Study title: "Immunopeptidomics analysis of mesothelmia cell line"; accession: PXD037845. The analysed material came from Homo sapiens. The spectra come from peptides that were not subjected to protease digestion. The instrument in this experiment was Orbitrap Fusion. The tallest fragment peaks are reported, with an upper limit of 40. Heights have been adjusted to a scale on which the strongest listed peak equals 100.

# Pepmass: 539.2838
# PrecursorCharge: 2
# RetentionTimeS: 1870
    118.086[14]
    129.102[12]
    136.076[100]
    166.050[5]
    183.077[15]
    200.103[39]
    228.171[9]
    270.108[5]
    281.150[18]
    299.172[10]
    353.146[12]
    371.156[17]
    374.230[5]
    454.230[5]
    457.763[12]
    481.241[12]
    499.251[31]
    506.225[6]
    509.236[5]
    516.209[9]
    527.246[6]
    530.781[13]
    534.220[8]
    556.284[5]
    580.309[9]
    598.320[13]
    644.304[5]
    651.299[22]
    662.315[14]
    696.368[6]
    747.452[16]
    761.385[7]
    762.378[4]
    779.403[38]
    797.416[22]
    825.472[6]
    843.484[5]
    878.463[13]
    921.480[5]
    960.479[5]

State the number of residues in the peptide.
Number of residues: 10.

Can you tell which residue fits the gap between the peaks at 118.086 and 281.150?
Here the gap is 163.064, a match for tyrosine (Y) with its residue mass of 163.063.

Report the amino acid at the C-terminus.
Valine [V].

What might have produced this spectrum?
1. AQVKPDGTYV (0.99)

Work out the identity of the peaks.
y1: 118.086
y2: 281.150
y6: 651.299
y8: 878.463
b2: 200.103
b3: 299.172
b7: 696.368
b8: 797.416
b9: 960.479
y7-H2O: 761.385
b2-NH3: 183.077
internal VK: 228.171
internal PDG: 270.108
internal PDGT: 371.156
internal PDGTY: 534.220
Y immonium: 136.076
Probable second peptide in the scan: RAAEQLRAY (2+), giving b5 556.284, y6 779.403, b7 825.472, y8 921.480